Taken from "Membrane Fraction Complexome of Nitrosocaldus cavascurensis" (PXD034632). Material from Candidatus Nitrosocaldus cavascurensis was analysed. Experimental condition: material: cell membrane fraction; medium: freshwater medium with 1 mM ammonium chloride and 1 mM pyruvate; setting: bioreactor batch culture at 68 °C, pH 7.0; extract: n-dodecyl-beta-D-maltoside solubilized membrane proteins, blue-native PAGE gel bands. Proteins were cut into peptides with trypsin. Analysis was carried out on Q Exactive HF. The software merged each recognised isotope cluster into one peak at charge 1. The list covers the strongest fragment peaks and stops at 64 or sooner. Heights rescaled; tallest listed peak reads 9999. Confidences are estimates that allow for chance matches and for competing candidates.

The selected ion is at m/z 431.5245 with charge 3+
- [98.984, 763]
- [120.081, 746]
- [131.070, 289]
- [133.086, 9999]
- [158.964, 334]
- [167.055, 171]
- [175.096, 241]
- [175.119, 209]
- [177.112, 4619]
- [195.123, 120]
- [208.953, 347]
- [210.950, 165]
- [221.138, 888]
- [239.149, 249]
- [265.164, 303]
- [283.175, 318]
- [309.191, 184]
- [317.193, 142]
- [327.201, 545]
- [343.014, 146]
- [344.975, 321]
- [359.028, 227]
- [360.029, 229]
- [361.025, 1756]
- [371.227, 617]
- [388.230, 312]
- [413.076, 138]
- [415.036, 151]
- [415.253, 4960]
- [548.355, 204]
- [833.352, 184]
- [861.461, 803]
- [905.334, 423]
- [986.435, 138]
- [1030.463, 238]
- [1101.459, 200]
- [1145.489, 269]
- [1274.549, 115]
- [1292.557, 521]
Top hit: FDAFGTLDAAAR with a calcium ion in place of two protons (+37.947 Da) (unlocalised)
Posterior probability: 0.40
Competing matches: none of these - 0.60
Measured neutral mass: 1291.552 Da
Ion assignments: 120.081 imm F, 175.119 y1, 317.193 y3, 388.230 y4, 905.334 b8, 1030.463 y10, 1145.489 y11, 1292.557 prec